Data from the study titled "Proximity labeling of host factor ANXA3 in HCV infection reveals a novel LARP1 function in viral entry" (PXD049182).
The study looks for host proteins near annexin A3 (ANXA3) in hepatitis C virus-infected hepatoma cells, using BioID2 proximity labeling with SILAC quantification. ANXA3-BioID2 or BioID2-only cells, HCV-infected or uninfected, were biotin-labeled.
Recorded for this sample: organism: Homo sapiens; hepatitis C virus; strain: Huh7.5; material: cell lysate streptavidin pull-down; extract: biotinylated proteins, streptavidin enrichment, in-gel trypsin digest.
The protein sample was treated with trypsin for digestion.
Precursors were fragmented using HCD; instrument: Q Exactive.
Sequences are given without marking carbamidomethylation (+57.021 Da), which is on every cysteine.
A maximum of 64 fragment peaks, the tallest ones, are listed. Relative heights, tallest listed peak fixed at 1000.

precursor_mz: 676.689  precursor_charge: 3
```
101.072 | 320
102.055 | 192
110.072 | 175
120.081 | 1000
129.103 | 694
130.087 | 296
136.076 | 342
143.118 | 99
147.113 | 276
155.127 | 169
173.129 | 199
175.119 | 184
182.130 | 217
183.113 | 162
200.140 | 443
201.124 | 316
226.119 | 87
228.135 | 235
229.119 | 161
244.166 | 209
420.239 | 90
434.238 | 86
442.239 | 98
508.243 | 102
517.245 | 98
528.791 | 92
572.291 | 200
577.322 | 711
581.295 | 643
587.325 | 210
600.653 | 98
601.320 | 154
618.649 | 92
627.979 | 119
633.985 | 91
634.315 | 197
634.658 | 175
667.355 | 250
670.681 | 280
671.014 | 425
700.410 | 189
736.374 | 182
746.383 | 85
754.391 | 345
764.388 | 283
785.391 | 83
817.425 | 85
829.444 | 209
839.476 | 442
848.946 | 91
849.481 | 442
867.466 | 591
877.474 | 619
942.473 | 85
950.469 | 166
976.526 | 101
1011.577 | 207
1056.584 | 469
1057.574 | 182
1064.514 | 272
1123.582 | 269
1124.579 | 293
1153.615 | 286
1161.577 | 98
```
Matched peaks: 101.07 [immonium Q]; 102.06 [immonium E]; 129.10 [y1-H2O]; 130.09 [y1-NH3]; 147.11 [y1]; 201.12 [a2]; 226.12 [internal-PGA]; 229.12 [b2]; 434.24 [b9²⁺]; 442.24 [b4]; 572.29 [y10-H2O²⁺]; 581.30 [y10²⁺]; 600.65 [y17³⁺]; 667.36 [b7]; 670.68 [precursor-H2O³⁺]; 671.01 [precursor-NH3³⁺]; 736.37 [b8-H2O]; 754.39 [b8]; 785.39 [y15-NH3²⁺]; 839.48 [a9]; 849.48 [b17-NH3²⁺]; 867.47 [b9]; 950.47 [y8-NH3]; 1064.51 [y9]; 1161.58 [y10]
Ranking:
- VEGRPGASLPPLDLQALEK with a calcium ion in place of two protons (+37.947 Da) (unlocalised): about even
Observed mass: 2027.045 Da